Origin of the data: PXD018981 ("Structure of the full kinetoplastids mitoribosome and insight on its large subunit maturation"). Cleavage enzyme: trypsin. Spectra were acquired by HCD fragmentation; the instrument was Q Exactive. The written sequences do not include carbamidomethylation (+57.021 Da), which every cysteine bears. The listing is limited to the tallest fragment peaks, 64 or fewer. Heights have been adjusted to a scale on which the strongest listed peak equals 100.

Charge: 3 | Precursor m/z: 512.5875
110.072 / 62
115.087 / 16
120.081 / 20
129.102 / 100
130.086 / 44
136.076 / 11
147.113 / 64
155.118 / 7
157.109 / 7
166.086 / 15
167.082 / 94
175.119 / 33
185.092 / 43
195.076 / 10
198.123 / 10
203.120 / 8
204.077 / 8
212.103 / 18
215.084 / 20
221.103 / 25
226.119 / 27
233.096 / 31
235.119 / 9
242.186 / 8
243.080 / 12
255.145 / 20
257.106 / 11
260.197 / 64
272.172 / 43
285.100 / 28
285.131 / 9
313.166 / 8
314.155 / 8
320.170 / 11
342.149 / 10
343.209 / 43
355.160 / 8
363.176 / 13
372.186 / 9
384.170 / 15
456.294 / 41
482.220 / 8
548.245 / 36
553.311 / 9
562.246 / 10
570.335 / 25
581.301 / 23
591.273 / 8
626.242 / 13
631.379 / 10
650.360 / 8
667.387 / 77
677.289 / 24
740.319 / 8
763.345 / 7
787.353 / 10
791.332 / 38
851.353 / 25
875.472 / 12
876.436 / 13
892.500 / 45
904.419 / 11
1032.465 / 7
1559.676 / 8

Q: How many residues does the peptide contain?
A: 13 residues long.

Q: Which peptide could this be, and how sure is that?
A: EMVM[+15.9949]HPQPNLAPR (firm)

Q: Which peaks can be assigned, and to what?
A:
110.072: imm H
157.109: y(1)-H2O
175.119: y(1)
233.096: a(2)
243.080: b(2)-H2O
255.145: y(2)-NH3
272.172: y(2)
342.149: b(3)-H2O
343.209: y(3)
363.176: internal HPQ
384.170: internal VM[+15.9949]H
456.294: y(4)
553.311: y(5)-NH3
570.335: y(5)
626.242: b(5)-H2O
650.360: y(6)-NH3
667.387: y(6)
851.353: b(7)-H2O
875.472: y(8)-NH3
892.500: y(8)
Apparently also in the isolation window: RFEDENIQKDIK, charge 3, m/z 512.27; its peaks: y(1) 147.113, y(2) 260.197, b(4) 548.245, y(5) 631.379, b(5) 677.289, b(6) 791.332, b(7) 904.419